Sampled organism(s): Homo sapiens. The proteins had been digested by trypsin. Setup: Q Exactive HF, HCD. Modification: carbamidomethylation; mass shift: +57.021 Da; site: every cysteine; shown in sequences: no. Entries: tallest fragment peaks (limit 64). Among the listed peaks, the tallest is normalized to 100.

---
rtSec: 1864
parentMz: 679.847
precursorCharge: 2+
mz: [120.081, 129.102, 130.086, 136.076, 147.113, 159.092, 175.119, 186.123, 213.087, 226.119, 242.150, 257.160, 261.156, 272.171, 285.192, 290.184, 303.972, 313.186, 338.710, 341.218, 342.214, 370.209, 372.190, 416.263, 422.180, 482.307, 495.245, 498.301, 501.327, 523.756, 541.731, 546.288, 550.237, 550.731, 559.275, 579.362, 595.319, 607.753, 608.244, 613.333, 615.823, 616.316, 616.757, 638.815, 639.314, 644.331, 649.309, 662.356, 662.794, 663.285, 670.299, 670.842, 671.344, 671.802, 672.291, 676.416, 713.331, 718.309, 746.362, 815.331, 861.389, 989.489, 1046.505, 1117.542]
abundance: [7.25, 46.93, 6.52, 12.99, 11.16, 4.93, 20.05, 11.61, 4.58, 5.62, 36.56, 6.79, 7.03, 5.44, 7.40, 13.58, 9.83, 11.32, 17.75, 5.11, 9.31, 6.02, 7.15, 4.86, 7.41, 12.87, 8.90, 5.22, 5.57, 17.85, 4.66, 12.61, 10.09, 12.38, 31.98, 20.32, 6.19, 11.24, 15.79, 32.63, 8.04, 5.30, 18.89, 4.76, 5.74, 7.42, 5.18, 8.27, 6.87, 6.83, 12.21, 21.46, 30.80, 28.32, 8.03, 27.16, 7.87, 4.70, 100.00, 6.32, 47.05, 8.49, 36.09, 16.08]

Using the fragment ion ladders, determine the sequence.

Given a precursor m/z of 679.847 and a charge of 2+, the neutral mass equals 1357.679 Da.

y ions in order from the C-terminus, measured from water plus a proton (19.018):
y1 175.119: +156.101 = R
y3 422.180: +247.061 = a gap that could be C(+57.02) + S
y4 550.237: +128.057 = Q
y5 649.309: +99.072 = V
y6 746.362: +97.053 = P
y7 861.389: +115.027 = D
y8 989.489: +128.100 = K
y9 1046.505: +57.016 = G
y10 1117.542: +71.037 = A
Remaining mass between the last y ion and MH+: 241.14 = a gap that could be L/I + Q

b-ion ladder, read starting at the N-terminus, from a single proton (1.007):
b? 242.150: +241.143 = a gap that could be L/I + Q
b? 313.186: +71.036 = A
b? 370.209: +57.023 = G
b? 498.301: +128.092 = K
b? 613.333: +115.032 = D

Partial sequence: [gap 241.143]AGKDPVQ[gap 247.061]R.

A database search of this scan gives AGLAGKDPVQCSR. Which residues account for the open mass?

The gap of 241.143 is AGL, calculated 241.143.
The gap of 247.061 is C(cam)S, calculated 247.063.
The whole peptide comes to 1357.677 Da, against 1357.679 measured.

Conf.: confident
Peaks accounted for:
  746.362 y6
  861.389 y7
  242.150 b3
  1046.505 y9
  613.333 b7
  559.275 y10^2
  671.344 prec-H2O^2 iso1
  670.842 prec-H2O^2
  175.119 y1
  523.756 y9^2
  1117.542 y10
  186.123 GK internal
  313.186 b4
  550.237 y4
  342.214 a5
  495.245 y8^2
  989.489 y8
  615.823 y11^2
  644.331 y12^2
  422.180 y3
  285.192 a4
  372.190 AGKD internal
  257.160 AGK internal
  595.319 b7-H2O
  370.209 b5
  498.301 b6
  649.309 y5
  213.087 DP internal